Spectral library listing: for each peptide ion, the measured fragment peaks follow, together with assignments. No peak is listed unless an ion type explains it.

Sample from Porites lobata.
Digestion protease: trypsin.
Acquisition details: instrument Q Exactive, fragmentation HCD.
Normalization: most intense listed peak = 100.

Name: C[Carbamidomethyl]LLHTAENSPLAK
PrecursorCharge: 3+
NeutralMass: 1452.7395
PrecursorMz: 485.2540
Mz: [102.055, 110.072, 129.102, 130.086, 133.043, 147.113, 201.123, 218.150, 246.127, 282.181, 428.286, 515.319, 525.271, 534.276, 581.814, 629.362, 930.488]
intensity: [23.4, 47.0, 100.0, 45.9, 32.8, 67.9, 18.8, 42.0, 82.4, 21.9, 55.5, 42.9, 18.5, 18.2, 18.2, 24.6, 17.8]
ann: ["imm E", "imm H", "y1-H2O", "y1-NH3", "a1", "y1", "y2-NH3", "y2", "a2", "int(PLA)", "y4", "y5", "y10-H2O++", "y10++", "y11-H2O++", "y6", "y9"]
Conf.: very high, 99%

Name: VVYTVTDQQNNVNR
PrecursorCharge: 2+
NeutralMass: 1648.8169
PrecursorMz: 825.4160
Mz: [136.076, 171.149, 173.128, 175.119, 199.144, 201.123, 237.123, 247.108, 263.139, 265.118, 289.162, 346.176, 362.207, 364.187, 388.230, 445.244, 463.255, 502.273, 544.312, 616.315, 717.341, 717.840, 727.346, 744.375, 855.407, 872.432, 987.459, 1071.482, 1088.507, 1187.576, 1288.623, 1451.688]
intensity: [35.8, 50.5, 6.3, 14.0, 58.9, 9.6, 10.9, 17.5, 4.0, 17.1, 23.6, 27.6, 12.1, 7.3, 9.3, 43.1, 18.3, 10.9, 13.2, 20.0, 4.9, 5.1, 4.9, 18.8, 9.4, 32.3, 31.3, 9.0, 100.0, 29.0, 25.4, 18.0]
ann: ["imm Y", "a2", "int(TV-CO)", "y1", "b2", "int(TV)", "int(YT-CO)", "int(YT-H2O)", "int(VY)", "int(YT)", "y2", "int(VYT-H2O)", "b3", "int(VYT)", "y3", "b4-H2O", "b4", "y4", "b5-H2O", "y5", "y12-H2O++", "y12-NH3++", "y6-NH3", "y6", "y7-NH3", "y7", "y8", "y9-NH3", "y9", "y10", "y11", "y12"]
Conf.: very high, 99%

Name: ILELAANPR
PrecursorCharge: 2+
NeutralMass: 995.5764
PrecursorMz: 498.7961
Mz: [70.066, 84.045, 86.097, 87.056, 102.055, 175.119, 199.180, 227.175, 255.145, 272.172, 356.217, 385.207, 457.251, 528.288, 641.373, 770.413]
intensity: [19.2, 5.2, 100.0, 3.6, 4.3, 3.5, 35.1, 15.4, 2.6, 3.7, 5.7, 4.7, 5.4, 10.5, 11.2, 15.1]
ann: ["imm P", "imm E-H2O", "imm L/I", "imm N", "imm E", "y1", "a2", "b2", "y2-NH3", "y2", "b3", "int(ELAA)", "y4", "y5", "y6", "y7"]
Conf.: very high, 99%

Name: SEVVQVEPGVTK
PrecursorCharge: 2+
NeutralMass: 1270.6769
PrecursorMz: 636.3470
Mz: [101.071, 102.055, 129.102, 130.086, 147.113, 171.149, 173.128, 189.087, 199.144, 200.139, 201.123, 211.108, 217.082, 228.134, 229.119, 248.160, 254.150, 288.155, 298.139, 316.150, 327.202, 355.197, 387.223, 415.218, 420.235, 501.303, 543.277, 612.335, 630.345, 729.414, 839.462, 840.447, 857.472, 956.540, 1055.609]
intensity: [7.7, 3.6, 10.6, 3.6, 8.7, 13.7, 3.9, 22.0, 7.9, 3.5, 6.9, 8.3, 100.0, 58.7, 4.2, 14.2, 3.6, 4.3, 4.9, 63.4, 10.1, 3.9, 3.9, 10.6, 9.8, 56.1, 3.1, 10.5, 14.6, 25.8, 5.5, 15.0, 22.1, 19.1, 4.3]
ann: ["imm Q", "imm E", "y1-H2O", "y1-NH3", "y1", "int(VV-CO)", "int(VT-CO)", "a2", "int(VV)", "int(VQ-CO)", "int(VT)", "int(EV-H2O)", "b2", "int(VQ)", "int(EV)", "y2", "int(PGV)", "a3", "b3-H2O", "b3", "int(VVQ)", "int(PGVT)", "y4-NH3", "b4", "y8-H2O++", "y5", "b5", "y6-H2O", "y6", "y7", "y8-H2O", "y8-NH3", "y8", "y9", "y10"]
Conf.: very high, 99%

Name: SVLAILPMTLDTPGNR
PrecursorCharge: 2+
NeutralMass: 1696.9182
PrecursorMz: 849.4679
Mz: [159.113, 169.097, 175.119, 183.149, 185.128, 185.165, 187.108, 201.123, 211.144, 213.160, 227.176, 229.119, 282.181, 284.197, 298.213, 300.192, 343.235, 353.218, 371.229, 443.236, 456.318, 466.302, 484.313, 544.284, 551.273, 579.387, 597.397, 607.813, 659.310, 1083.525, 1101.536, 1214.621, 1327.709]
intensity: [7.3, 5.1, 6.8, 3.7, 8.0, 5.0, 16.0, 5.3, 4.3, 8.5, 3.1, 4.4, 10.4, 3.2, 11.7, 26.8, 3.3, 28.8, 49.7, 10.8, 7.6, 27.0, 20.2, 25.7, 5.4, 4.6, 3.4, 3.4, 3.4, 3.2, 100.0, 25.1, 8.2]
ann: ["a2", "b2-H2O", "y1", "int(LP-CO)", "int(LA)", "int(VL-CO)", "b2", "int(LD-CO)", "int(LP)", "int(VL)", "int(IL)", "int(LD)", "b3-H2O", "int(VLA)", "int(LAI)", "b3", "a4", "b4-H2O", "b4", "y4", "a5", "b5-H2O", "b5", "y5", "y10++", "b6-H2O", "b6", "y11++", "y6", "y10-H2O", "y10", "y11", "y12"]
Conf.: very high, 99%